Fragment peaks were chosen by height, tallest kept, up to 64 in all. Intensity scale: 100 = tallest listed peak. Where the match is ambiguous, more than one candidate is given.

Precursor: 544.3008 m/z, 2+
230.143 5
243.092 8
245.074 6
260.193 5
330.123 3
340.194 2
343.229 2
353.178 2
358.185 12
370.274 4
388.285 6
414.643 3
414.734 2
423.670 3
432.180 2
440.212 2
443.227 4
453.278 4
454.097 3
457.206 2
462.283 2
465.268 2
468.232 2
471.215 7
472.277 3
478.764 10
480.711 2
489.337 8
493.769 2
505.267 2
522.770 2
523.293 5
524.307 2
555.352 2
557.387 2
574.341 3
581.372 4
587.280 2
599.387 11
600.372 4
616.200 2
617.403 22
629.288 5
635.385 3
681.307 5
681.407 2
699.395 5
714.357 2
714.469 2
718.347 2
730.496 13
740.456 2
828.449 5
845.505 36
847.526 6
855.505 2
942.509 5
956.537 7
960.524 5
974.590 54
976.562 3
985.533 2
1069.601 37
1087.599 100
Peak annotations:
260.193 → y2+ +IK
388.285 → y3+ +K
489.337 → y4+ +T
617.403 → y5+ +Q
730.496 → y6+ +I
845.505 → y7+ +D
471.215 → b4+
599.387 → y5-H2O+
600.372 → y5-NH3+
956.537 → y8-H2O+
330.123 → a3+
1087.599 → p+
Top candidate: (ac)-AEDIQTKIK
Assignment confidence: 0.99
PTMs: acetylation on the N-terminus
Chemical formula: C47H82N12O17
Mass error: -4.6 ppm
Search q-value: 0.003
Order not shown by the fragments: A1-E2, I8-K9

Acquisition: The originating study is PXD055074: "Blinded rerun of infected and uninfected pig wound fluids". Sampled organism(s): Sus scrofa domesticus. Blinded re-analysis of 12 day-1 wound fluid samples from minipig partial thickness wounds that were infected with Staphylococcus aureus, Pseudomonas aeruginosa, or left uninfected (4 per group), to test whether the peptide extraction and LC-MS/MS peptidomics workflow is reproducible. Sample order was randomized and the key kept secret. Experimental condition: material: wound fluid from dressing; time: 24 hours post infection (day 1); extract: endogenous peptides (30 kDa filtrate). Proteolysis was carried out with trypsin. Recorded on timsTOF HT.